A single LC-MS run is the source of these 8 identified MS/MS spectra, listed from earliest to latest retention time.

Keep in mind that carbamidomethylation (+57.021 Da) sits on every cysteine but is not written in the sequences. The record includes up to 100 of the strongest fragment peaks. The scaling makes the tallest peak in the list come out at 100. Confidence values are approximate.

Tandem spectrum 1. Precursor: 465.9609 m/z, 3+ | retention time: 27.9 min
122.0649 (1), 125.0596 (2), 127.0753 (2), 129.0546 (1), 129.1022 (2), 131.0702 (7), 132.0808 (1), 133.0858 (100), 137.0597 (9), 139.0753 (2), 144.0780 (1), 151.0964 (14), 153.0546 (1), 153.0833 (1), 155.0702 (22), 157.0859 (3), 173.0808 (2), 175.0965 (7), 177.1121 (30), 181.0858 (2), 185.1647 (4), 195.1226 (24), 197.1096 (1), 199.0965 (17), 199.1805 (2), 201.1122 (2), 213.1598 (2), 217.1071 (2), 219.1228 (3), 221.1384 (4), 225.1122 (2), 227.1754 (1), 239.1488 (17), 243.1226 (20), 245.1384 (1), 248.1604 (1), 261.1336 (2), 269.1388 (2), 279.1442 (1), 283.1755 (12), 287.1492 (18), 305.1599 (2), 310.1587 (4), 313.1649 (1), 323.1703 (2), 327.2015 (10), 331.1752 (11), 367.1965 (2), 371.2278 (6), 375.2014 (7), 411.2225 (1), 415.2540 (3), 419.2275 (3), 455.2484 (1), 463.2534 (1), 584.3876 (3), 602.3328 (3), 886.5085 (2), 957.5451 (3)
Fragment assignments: {"185.16": "a2+", "957.55": "y9+", "584.39": "y5+", "213.16": "b2+", "886.51": "y8+", "129.10": "y1-H2O+"}
Potential peptides: {"LVLIASNTPALRK": "90%"}
Chemical formula: C63H114N18O17 | Share of listed intensity explained: 4% | Precursor neutral mass: 1394.861 Da

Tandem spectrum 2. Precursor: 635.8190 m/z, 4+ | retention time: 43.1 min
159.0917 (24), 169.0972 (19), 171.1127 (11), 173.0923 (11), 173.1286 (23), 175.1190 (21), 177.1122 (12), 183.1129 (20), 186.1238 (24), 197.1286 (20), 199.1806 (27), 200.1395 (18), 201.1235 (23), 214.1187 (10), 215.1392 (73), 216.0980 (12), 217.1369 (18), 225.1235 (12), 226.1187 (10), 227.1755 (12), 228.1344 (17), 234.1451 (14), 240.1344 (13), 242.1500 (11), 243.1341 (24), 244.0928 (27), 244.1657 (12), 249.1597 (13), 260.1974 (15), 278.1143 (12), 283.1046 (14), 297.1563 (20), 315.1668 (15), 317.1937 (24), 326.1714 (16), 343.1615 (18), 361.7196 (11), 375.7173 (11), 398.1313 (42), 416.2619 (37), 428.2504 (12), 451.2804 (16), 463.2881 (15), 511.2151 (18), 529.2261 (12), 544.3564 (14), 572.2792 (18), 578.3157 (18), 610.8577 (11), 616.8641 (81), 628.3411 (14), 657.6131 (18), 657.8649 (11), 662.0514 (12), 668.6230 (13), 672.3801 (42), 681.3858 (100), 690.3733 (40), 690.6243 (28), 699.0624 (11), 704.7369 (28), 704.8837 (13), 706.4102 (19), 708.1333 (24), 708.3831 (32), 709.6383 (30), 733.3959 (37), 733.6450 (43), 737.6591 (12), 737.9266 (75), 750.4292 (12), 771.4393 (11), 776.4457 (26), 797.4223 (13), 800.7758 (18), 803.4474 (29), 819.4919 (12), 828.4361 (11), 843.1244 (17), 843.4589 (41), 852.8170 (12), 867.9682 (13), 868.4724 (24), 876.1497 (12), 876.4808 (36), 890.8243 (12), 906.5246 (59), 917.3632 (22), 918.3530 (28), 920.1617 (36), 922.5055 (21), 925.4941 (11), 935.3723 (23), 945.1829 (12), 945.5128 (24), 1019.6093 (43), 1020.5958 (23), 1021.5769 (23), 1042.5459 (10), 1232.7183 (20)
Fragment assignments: {"681.39": "y13++", "616.86": "y12++", "737.93": "y14++", "906.52": "y8+", "1019.61": "y9+", "672.38": "y13-H2O++", "398.13": "b4-H2O+", "803.45": "y15++", "918.35": "b8-NH3+", "244.09": "int EGG", "868.47": "y16++ iso1", "935.37": "b8+", "917.36": "b8-H2O+", "1232.72": "y12+", "706.41": "y6+", "343.16": "int NDL", "578.32": "y5+", "511.22": "b5-H2O+", "463.29": "y4+", "234.15": "y2+", "283.10": "b3-H2O+", "867.97": "y16++", "529.23": "b5+", "819.49": "y7+", "214.12": "int GGV"}
Potential peptides: {"EGNDLYNEMIEGGVISLKDKTSK": "99%"}
Chemical formula: C108H178N28O40S | Share of listed intensity explained: 35% | Precursor neutral mass: 2539.247 Da

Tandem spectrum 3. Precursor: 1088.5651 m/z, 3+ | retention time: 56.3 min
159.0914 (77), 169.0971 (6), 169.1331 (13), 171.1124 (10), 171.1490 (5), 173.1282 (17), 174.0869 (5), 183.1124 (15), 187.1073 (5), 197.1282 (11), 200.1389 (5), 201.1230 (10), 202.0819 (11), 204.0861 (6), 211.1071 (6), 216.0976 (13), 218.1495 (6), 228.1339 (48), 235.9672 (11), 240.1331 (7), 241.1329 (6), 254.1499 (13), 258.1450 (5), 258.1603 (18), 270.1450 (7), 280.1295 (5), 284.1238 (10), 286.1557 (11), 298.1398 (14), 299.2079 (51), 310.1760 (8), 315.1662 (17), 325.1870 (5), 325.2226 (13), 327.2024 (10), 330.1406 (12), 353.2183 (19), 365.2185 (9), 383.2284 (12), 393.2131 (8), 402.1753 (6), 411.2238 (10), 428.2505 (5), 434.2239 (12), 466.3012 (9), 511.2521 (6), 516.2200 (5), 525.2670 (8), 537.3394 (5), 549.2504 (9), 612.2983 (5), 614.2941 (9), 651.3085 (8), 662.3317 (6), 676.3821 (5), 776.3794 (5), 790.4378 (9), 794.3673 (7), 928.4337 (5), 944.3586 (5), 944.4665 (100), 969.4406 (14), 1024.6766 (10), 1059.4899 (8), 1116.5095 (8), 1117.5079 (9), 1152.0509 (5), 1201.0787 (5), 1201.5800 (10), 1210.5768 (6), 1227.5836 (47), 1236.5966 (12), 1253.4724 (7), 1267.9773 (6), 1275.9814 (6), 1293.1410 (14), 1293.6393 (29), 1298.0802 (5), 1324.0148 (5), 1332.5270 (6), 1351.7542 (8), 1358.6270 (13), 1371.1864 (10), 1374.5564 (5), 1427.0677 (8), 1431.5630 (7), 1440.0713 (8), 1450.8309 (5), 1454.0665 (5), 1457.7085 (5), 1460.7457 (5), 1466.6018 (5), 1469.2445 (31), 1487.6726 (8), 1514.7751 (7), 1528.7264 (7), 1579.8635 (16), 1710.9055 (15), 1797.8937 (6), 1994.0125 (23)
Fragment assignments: {"944.47": "y9+", "299.21": "a4+", "228.13": "b3+", "1227.58": "y12+", "1469.24": "y28++", "1293.64": "y24++ iso1", "353.22": "int GVPV", "1293.14": "y24++", "1358.63": "y13+", "254.15": "int GVP", "434.22": "y4+", "1236.60": "y23++", "171.11": "b2+", "201.12": "y2-NH3+", "1371.19": "y26++", "284.12": "int PAD", "1201.58": "y22++ iso1", "327.20": "b4+", "549.25": "y5+", "466.30": "int PVGVI", "614.29": "y12++", "1487.67": "y14+", "1059.49": "y10+", "1514.78": "b30-H2O++", "511.25": "int PANLD", "218.15": "y2+", "662.33": "y6+", "200.14": "a3+", "776.38": "y7+", "1201.08": "y22++", "537.34": "int PVGVIA"}
Potential peptides: {"LGGVPVGVIAVETRTVEVEMPADPANLDSEAK": "99%"}
Chemical formula: C141H235N37O49S | Share of listed intensity explained: 45% | Precursor neutral mass: 3262.673 Da

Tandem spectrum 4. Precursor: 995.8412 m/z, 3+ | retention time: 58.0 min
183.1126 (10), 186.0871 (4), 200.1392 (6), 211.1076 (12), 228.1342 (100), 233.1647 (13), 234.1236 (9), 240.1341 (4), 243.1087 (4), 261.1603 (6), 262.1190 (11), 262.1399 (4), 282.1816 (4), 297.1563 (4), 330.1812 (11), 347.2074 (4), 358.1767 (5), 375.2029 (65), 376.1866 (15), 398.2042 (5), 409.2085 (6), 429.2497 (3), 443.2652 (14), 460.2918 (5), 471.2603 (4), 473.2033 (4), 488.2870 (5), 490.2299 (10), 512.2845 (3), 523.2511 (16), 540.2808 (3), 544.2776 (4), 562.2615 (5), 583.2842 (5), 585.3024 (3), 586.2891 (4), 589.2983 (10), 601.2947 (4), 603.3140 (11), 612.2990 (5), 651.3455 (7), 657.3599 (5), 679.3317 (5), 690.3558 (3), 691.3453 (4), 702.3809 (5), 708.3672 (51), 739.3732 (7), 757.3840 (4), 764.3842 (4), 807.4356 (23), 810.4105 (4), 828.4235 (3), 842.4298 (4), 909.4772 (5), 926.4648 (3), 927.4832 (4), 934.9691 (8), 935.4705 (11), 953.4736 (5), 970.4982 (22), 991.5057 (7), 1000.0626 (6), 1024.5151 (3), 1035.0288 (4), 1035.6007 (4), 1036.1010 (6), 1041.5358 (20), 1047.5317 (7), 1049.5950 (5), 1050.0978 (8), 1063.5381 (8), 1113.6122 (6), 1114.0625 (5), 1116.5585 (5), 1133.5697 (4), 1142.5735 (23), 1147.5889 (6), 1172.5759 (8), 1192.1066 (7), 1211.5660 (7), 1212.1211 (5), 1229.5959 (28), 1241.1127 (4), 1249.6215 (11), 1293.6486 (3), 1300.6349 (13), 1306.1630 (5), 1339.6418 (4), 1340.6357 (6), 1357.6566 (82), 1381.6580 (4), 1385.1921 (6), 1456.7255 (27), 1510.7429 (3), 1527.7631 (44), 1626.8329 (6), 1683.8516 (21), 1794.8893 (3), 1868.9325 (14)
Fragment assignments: {"228.13": "b2+", "1357.66": "y13+", "375.20": "b3+", "708.37": "y6+", "1527.76": "y15+", "1229.60": "y11+", "1456.73": "y14+", "807.44": "y7+", "1142.57": "y24++", "970.50": "y8+", "1683.85": "y17+", "1041.54": "y9+", "523.25": "y4+", "376.19": "int FID", "1868.93": "y19+", "1300.63": "y12+", "233.16": "int FI-CO", "211.11": "b2-NH3+", "262.12": "int NF", "603.31": "b5+", "1249.62": "y26++", "935.47": "y19++ iso1", "490.23": "int NFID", "234.12": "int NF-CO", "1063.54": "y22++", "934.97": "y19++", "1172.58": "y10+", "991.51": "y20++", "651.35": "y5+", "1192.11": "y25++", "1340.64": "y13-NH3+", "200.14": "a2+", "1626.83": "y16+", "409.21": "y3+", "261.16": "int FI", "702.38": "b6+", "358.18": "b3-NH3+", "1306.16": "y27++", "1114.06": "y23++", "488.29": "b4+", "679.33": "y13++", "460.29": "a4+", "953.47": "y8-NH3+", "1133.57": "y24-H2O++", "262.14": "y2+", "586.29": "b5-NH3+", "1035.03": "y21++", "347.21": "a3+", "1339.64": "y13-H2O+", "691.35": "y6-NH3+", "1241.11": "y26-NH3++", "842.43": "y17++", "764.38": "y15++", "471.26": "b4-NH3+", "186.09": "int GQ", "243.11": "int GQG", "926.46": "y19-NH3++", "690.36": "y6-H2O+", "1510.74": "y15-NH3+", "1024.52": "y9-NH3+", "585.30": "b5-H2O+", "1794.89": "y18-NH3+"}
Potential peptides: {"LNFIDVGTGSLGQGVAVGAGMAYVGKNFDK": "99%"}
Chemical formula: C133H209N35O41S | Share of listed intensity explained: 80% | Precursor neutral mass: 2984.502 Da

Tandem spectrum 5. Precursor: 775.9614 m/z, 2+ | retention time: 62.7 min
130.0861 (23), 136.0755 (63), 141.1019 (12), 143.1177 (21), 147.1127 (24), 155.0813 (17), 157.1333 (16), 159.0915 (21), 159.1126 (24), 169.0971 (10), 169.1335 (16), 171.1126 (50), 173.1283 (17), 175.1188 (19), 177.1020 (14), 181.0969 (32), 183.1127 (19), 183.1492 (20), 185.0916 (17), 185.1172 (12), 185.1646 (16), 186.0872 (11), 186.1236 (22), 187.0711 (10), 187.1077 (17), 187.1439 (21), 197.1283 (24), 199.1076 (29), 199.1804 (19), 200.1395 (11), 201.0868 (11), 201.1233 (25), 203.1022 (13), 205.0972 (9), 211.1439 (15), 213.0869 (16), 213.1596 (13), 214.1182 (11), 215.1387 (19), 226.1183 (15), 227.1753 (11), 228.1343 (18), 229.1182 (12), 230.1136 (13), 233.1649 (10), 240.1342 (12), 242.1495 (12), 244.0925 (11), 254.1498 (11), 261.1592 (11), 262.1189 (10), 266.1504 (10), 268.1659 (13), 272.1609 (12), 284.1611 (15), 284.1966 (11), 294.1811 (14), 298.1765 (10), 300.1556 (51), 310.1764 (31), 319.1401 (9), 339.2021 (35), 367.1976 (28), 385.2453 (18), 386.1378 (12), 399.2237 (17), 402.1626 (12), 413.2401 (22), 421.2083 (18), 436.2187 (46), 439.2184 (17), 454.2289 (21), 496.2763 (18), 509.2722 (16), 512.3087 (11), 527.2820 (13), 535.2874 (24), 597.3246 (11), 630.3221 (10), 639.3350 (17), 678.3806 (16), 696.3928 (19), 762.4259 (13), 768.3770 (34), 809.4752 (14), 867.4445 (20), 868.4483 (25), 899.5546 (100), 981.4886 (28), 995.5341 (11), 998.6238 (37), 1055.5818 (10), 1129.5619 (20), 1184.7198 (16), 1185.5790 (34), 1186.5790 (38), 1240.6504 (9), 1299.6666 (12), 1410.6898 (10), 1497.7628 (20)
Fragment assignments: {"899.55": "y9+", "436.22": "b5-H2O+", "998.62": "y10+", "339.20": "a4+", "367.20": "b4+", "535.29": "b6-H2O+", "147.11": "y1+", "130.09": "y1-NH3+", "454.23": "b5+", "155.08": "a2+", "1184.72": "y12+", "226.12": "a3+"}
Potential peptides: {"(-17.03)-QAAISVVPSAASLIIK": "90%"}
Chemical formula: C71H123N17O21 | Share of listed intensity explained: 20% | Precursor neutral mass: 1549.908 Da
Another precursor seems to contribute: LGEIVTTIPTIGFNVETVEYK, charge 3, m/z 775.09; its peaks: b2+ 171.11, b3+ 300.16, y2+ 310.18, b4+ 413.24, y3+ 439.22, b5+ 512.31, y5+ 639.34, y6+ 768.38, y7+ 867.44, y8+ 981.49, y10+ 1185.58

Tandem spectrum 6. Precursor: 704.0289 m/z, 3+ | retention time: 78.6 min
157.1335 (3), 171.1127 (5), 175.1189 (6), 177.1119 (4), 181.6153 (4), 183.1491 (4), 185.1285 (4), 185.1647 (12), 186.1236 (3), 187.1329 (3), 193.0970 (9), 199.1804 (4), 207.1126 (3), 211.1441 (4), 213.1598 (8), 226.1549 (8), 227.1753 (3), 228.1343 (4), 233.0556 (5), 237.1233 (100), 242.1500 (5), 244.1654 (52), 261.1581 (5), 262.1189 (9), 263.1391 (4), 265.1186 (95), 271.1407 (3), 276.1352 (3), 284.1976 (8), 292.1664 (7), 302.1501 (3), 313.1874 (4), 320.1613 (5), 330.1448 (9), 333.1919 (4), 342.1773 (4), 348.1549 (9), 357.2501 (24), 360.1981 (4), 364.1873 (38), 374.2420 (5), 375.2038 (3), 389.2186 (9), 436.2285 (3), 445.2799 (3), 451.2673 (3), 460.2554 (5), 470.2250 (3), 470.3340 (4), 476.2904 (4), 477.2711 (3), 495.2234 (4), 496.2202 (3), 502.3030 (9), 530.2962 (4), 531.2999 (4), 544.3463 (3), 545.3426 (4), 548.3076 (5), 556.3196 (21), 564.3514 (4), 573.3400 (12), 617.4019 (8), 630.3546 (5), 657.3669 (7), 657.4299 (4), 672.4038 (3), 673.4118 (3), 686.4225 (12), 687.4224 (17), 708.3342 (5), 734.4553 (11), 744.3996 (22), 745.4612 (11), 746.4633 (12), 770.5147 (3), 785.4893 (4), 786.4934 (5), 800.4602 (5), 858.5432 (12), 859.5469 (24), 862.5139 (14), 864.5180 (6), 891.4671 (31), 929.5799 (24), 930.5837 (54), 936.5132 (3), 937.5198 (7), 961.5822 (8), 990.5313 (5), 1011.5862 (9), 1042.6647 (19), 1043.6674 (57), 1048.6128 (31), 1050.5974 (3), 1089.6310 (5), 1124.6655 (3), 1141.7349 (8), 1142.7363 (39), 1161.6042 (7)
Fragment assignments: {"364.19": "y7-NH3++", "891.47": "y8+", "744.40": "y7+", "556.32": "y5+", "330.14": "b3-H2O+", "348.15": "b3+", "1161.60": "y11+", "657.37": "y6+", "175.12": "y1+", "708.33": "b6+", "990.53": "y9+", "320.16": "a3+", "360.20": "y3+", "495.22": "b4+"}
Potential peptides: {"(+42.01)-ASFFNVGALGNVFSTPVGQR": "99%"}
Chemical formula: C96H144N26O28 | Share of listed intensity explained: 16% | Precursor neutral mass: 2109.065 Da
Another precursor seems to contribute: TYVIALQFLLPK, charge 2, m/z 703.43; its peaks: y2+ 244.17, b2+ 265.12, y3+ 357.25, y4+ 470.33, b4+ 477.27, b5+ 548.31, y5+ 617.40, y6+ 745.46, y7+ 858.54, y8+ 929.58, b8+ 936.51, y9+ 1042.66, y10+ 1141.73

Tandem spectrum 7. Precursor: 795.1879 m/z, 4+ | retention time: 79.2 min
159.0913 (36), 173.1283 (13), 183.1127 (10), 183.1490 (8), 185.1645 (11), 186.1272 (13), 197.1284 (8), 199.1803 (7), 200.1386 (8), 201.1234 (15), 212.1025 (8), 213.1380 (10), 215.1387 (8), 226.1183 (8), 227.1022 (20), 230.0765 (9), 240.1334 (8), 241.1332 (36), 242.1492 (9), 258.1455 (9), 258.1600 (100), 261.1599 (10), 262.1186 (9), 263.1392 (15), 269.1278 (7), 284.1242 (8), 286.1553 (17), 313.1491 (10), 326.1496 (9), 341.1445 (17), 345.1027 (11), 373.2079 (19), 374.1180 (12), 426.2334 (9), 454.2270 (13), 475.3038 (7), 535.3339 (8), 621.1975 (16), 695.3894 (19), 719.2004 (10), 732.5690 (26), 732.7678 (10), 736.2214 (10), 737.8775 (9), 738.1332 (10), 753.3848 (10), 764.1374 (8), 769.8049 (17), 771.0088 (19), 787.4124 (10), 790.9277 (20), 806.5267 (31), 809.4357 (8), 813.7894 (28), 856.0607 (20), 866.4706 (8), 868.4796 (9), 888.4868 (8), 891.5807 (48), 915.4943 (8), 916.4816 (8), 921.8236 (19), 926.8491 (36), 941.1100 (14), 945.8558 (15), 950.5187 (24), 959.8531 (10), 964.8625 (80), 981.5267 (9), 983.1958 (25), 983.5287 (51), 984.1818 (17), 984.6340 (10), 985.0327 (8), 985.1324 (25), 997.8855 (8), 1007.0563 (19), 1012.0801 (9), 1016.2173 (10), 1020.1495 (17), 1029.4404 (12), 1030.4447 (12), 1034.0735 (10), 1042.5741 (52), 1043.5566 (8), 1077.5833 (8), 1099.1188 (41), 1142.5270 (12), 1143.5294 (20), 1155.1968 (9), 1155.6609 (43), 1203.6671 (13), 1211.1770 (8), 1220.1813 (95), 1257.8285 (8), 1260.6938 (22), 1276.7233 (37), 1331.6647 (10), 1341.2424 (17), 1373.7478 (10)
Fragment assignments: {"258.16": "a2+", "1220.18": "y22++", "964.86": "y27+++", "1042.57": "y19++", "1155.66": "y21++", "1099.12": "y20++", "1276.72": "y23++", "159.09": "immonium W", "926.85": "y25+++", "813.79": "y22+++", "950.52": "y17++", "1260.69": "b12-H2O+", "790.93": "p-NH3++++", "227.10": "int PE", "1007.06": "y18++", "373.21": "y3+", "695.39": "y19+++", "341.14": "int GGPE", "286.16": "b2+", "1341.24": "y24++", "945.86": "y26+++", "258.15": "y2-H2O+", "1211.18": "y22-H2O++", "997.89": "y28+++", "284.12": "int GPE", "197.13": "int VP", "215.14": "int LT", "212.10": "int GGP"}
Potential peptides: {"WVGGPEIELIAIATGGRIVPRFEELTPEK": "90%"}
Chemical formula: C146H233N37O42 | Share of listed intensity explained: 46% | Precursor neutral mass: 3176.722 Da

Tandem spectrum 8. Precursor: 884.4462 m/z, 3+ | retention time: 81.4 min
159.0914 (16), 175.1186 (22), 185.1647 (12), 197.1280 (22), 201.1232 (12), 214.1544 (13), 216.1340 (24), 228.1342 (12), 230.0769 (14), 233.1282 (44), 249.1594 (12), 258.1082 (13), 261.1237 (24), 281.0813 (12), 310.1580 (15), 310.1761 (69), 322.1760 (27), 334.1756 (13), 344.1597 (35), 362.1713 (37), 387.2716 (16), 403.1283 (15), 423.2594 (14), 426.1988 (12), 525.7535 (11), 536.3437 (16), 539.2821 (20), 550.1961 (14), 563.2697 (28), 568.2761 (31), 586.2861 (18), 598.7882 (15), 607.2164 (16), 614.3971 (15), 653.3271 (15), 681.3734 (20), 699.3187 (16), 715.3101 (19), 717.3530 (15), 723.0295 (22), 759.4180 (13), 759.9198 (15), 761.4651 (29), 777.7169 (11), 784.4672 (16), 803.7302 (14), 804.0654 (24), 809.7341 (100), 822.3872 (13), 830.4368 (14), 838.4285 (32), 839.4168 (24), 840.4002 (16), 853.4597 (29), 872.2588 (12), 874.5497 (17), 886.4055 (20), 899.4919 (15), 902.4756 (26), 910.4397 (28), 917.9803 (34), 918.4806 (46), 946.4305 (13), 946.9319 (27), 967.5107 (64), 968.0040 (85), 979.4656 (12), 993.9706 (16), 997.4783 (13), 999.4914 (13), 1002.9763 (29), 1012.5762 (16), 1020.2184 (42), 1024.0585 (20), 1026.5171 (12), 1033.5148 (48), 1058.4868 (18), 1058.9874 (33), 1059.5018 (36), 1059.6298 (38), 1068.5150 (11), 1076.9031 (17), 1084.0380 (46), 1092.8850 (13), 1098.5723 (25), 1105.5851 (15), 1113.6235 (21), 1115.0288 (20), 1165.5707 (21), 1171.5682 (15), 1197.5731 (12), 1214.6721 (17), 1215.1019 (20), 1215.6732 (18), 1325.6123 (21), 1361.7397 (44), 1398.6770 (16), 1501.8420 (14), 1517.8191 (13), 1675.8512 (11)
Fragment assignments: {"809.73": "y19+++", "968.00": "y15++", "310.18": "y2+", "1033.51": "y16++", "1084.04": "y17++", "362.17": "int PYT", "344.16": "int PYT-H2O", "1058.99": "b17++ iso1", "838.43": "y13++", "568.28": "b5-H2O+", "322.18": "b3+", "902.48": "y14++", "197.13": "a2+", "1165.57": "y18++", "1115.03": "b18++", "1058.49": "b17++", "586.29": "b5+", "536.34": "y4+", "699.32": "b6-H2O+", "993.97": "b16++", "1171.57": "b19++", "423.26": "y3+", "1675.85": "y13+"}
Potential peptides: {"(-17.03)-QIPYTMMKFACFERTVELLYK": "90%"}
Chemical formula: C123H187N27O32S3 | Share of listed intensity explained: 33% | Precursor neutral mass: 2650.317 Da

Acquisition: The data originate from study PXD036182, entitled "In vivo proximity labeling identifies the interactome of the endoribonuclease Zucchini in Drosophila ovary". The biological source of the sample is Drosophila melanogaster. The proteins were cleaved with trypsin. Mass spectrometer Orbitrap Eclipse, fragmentation HCD.